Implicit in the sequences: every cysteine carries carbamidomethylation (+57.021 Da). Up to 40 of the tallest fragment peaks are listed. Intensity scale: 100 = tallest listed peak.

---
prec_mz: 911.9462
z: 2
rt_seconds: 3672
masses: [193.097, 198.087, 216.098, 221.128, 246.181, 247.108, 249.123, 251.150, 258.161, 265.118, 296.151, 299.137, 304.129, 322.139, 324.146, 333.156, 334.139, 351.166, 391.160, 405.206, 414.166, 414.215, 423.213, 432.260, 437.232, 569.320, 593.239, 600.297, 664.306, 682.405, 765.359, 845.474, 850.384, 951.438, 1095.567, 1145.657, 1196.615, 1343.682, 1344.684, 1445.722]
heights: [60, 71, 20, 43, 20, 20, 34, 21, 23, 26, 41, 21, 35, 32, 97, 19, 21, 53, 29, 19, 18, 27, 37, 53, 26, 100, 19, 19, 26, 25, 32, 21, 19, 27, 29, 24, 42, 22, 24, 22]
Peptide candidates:
  ASGYTFTSYYIHWVK: confident, 99%
Molecular formula: C89H119N19O23 | Calculated mass: 1821.8726 Da | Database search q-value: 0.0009 | Observed mass: 1821.878 Da | Stretches of unproven order: A1-G3, Y4-T5, S8-Y9, V14-K15
Peaks accounted for:
m/z 198.087: b3-H2O+
m/z 216.098: b3+
m/z 246.181: y2+
m/z 304.129: GYT-H2O internal
m/z 322.139: GYT internal
m/z 414.166: SYY internal
m/z 414.215: YIH internal
m/z 423.213: HWV internal
m/z 432.260: y3+
m/z 437.232: IHW internal
m/z 569.320: y4+
m/z 600.297: YIHW internal
m/z 682.405: y5+
m/z 845.474: y6+
m/z 1095.567: y8+
m/z 1196.615: y9+
m/z 1343.682: y10+
m/z 1344.684: y10+ 13C

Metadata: Digestion enzyme: trypsin. Tandem mass spectra were obtained on Q Exactive by means of HCD fragmentation.